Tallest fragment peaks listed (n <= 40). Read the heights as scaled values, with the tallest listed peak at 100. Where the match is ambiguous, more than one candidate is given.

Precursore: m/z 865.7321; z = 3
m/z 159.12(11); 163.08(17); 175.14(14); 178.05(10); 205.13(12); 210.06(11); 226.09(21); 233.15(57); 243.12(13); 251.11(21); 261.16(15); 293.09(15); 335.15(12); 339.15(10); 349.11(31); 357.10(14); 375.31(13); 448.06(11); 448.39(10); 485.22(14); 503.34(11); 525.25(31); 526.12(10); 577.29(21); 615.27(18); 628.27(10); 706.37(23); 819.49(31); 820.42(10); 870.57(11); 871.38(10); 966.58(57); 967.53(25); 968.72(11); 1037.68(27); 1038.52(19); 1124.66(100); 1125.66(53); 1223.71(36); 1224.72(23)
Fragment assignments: y1 +R = 175.14; y2 +C(+57.02) = 335.15; y3 +I = 448.39; y4 +E = 577.29; y5 +E = 706.37; y6 +L = 819.49; y7 +F = 966.58; y8 +A = 1037.68; y9 +S = 1124.66; y10 +V = 1223.71; b2 +TG = 159.12; b4 +SE = 375.31; b5 +Q = 503.34; b5-H2O = 485.22; y6 isotope = 820.42; y7 isotope = 967.53; y8 isotope = 1038.52; y9 isotope = 1125.66; y10 isotope = 1224.72
Hits:
- TGSEQPAGC(+57.02)LENQVSAFLEEIC(+57.02)R (very strong)
Modified residues: carbamidomethylation on C9 and carbamidomethylation on C22; Molecular formula: C107H171N31O40S2; Theoretical neutral mass: 2594.1741 Da; Mass error: +0.1 ppm; Bond coverage: 13 of 22; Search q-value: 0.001; Neutral mass: 2594.174 Da; Residues whose order the peaks leave open: T1-G2, S3-E4, P6-Q13

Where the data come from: The protein sample was treated with trypsin for digestion. Ion dissociation was performed by HCD. Fragments were measured at unit resolution, so match them within 0.5 m/z.